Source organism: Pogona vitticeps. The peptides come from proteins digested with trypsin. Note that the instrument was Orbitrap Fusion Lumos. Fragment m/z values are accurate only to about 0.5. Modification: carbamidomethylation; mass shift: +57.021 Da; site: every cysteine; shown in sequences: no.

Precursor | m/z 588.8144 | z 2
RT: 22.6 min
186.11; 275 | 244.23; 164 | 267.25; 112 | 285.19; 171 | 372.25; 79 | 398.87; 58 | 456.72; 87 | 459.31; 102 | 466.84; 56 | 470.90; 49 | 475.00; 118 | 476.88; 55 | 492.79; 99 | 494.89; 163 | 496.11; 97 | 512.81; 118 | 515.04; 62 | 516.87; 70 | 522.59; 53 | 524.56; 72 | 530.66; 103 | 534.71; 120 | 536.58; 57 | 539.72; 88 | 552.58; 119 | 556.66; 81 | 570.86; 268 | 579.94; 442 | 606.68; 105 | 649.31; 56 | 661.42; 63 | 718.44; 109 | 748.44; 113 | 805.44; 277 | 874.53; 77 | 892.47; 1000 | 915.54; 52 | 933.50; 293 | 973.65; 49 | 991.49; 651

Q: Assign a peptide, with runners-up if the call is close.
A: {"GKVSGSSDSKPK": "99%"}

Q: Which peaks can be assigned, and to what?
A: 244.23 y2, 459.31 y4, 661.42 y6, 748.44 y7, 892.47 y9, 991.49 y10, 186.11 b2, 285.19 b3, 718.44 b8, 933.50 b10, 874.53 y9-H2O, 973.65 y10-H2O, 267.25 b3-H2O, 915.54 b10-H2O, 805.44 y8 or b9, 579.94 precursor-H2O^2

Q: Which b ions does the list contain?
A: b2, b3, b8 and b10.